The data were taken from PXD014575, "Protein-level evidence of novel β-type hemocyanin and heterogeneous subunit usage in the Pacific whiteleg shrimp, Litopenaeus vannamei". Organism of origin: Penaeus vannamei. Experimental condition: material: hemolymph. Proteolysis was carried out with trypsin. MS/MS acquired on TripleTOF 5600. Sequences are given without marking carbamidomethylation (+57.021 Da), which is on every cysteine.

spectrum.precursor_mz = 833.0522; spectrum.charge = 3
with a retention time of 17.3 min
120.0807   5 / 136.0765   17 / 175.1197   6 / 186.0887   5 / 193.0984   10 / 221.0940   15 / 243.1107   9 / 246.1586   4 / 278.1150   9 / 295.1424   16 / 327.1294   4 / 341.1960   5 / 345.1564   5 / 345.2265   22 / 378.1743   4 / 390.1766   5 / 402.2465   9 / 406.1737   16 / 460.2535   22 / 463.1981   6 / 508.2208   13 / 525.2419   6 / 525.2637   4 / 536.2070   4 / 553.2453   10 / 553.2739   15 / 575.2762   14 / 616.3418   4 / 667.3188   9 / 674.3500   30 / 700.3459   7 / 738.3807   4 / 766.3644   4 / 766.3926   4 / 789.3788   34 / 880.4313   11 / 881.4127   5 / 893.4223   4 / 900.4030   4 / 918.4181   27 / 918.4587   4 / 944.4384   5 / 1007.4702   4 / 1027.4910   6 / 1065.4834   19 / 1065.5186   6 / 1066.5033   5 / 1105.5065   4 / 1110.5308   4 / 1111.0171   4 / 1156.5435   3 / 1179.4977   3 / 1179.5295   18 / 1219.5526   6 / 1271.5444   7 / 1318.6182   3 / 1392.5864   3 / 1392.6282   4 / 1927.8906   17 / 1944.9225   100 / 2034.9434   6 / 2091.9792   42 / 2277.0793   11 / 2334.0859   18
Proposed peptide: YGGQFPSRPDNVNFEDVDDVAR
Confidence: almost certain, 99%
Other candidates: -
Mods: none | Calculated mass: 2496.1306 Da | Backbone bonds with an ion: 18 of 21 | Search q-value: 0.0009 | Protein match: Hemocyanin (C7M84_018725, A0A3R7P7W3) | Residues: 278-299 | Protein's organism: Penaeus vannamei | Observed mass: 2496.135 Da
Fragment assignments: 1944.9225: y17, 2091.9792: y18, 789.3788: y7, 674.3500: y6, 918.4181: y8, 460.2535: y4, 345.2265: y3, 1065.4834: y9, 1179.5295: y10, 2334.0859: y21, 1927.8906: y17-NH3, 136.0765: immonium Y, 406.1737: b4, 553.2739: internal-PSRPD, 221.0940: b2, 575.2762: y5, 2277.0793: y20, 193.0984: a2, 553.2453: b5, 278.1150: b3, 243.1107: internal-GGQ, 667.3188: internal-PSRPDN, 1219.5526: b11, 175.1197: y1, 341.1960: internal-PSR, 390.1766: internal-GGQF, 120.0807: immonium F, 186.0887: internal-GQ, 893.4223: b8, 536.2070: b5-NH3, 327.1294: internal-PDN, 1392.6282: y12, 246.1586: y2, 1105.5065: b10, 900.4030: y8-H2O, 1110.5308: y19++, 1318.6182: b12